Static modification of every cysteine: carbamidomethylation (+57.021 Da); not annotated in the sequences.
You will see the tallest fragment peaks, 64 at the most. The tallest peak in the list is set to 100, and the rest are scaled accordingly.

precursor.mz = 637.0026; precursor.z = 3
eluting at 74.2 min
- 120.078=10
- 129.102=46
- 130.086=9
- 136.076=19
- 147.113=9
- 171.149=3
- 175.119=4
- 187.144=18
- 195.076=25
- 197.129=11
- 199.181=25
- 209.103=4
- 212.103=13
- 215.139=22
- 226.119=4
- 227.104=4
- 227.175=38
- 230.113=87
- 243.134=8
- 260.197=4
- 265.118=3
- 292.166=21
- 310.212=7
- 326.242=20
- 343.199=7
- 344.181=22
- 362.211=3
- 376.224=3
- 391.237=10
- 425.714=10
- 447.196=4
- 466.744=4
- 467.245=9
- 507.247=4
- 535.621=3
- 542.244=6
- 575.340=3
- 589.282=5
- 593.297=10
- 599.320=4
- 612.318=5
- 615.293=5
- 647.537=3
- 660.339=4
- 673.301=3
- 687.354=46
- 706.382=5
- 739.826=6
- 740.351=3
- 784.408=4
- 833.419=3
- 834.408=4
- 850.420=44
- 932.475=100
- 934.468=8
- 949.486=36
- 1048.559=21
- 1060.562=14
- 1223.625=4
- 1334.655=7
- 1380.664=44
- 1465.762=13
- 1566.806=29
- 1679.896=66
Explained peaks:
mz,ion
147.11,y1 +K
260.20,y2 +L
391.24,y3 +M
593.30,y5 +SD
706.38,y6 +I
932.48,y8 +PE
466.74,y8 2+
1060.56,y9 +K
1223.63,y10 +Y
612.32,y10 2+
1465.76,y12 +LE
1566.81,y13 +T
1679.90,y14 +I
230.11,b2 +TQ
343.20,b3 +I
129.10,y1-H2O
130.09,y1-NH3
1334.66,y11-H2O
212.10,b2-H2O
187.14,internal-IT-CO
197.13,internal-IT-H2O
215.14,internal-IT
227.10,internal-PE
243.13,internal-LE
292.17,internal-YK
344.18,internal-TLE
507.25,internal-TLEY
542.24,internal-PEISD
136.08,imm(Y)
Proposed peptide: TQITLEYKPEISDMLK (99%)
Mods: none | Intensity explained: 58% | Organism: Plasmodium falciparum | Order not fixed by the main ion series: T1-Q2, L5-E6, P9-E10, S12-D13
Further peaks fit a co-eluting peptide: LLVVYPWTQR, 2+, precursor 637.87. Ions: y1 175.12, b2 227.18, b3 326.24, y5 687.35, y6 850.42, y7 949.49, y8 1048.56

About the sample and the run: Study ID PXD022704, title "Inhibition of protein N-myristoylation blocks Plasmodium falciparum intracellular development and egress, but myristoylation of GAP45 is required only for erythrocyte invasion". Sample organism: Plasmodium falciparum 3D7. Sample details: strain: 3D7; material: schizont-stage parasites (saponin-lysed infected erythrocytes); treatment: vehicle (DMSO); time: 11 hours labelling, 34 to 45 hours post-invasion; medium: RPMI 1640 with Albumax II; extract: YnMyr-labelled proteins, neutravidin enriched. The protein sample was treated with trypsin for digestion. Recorded on Q Exactive.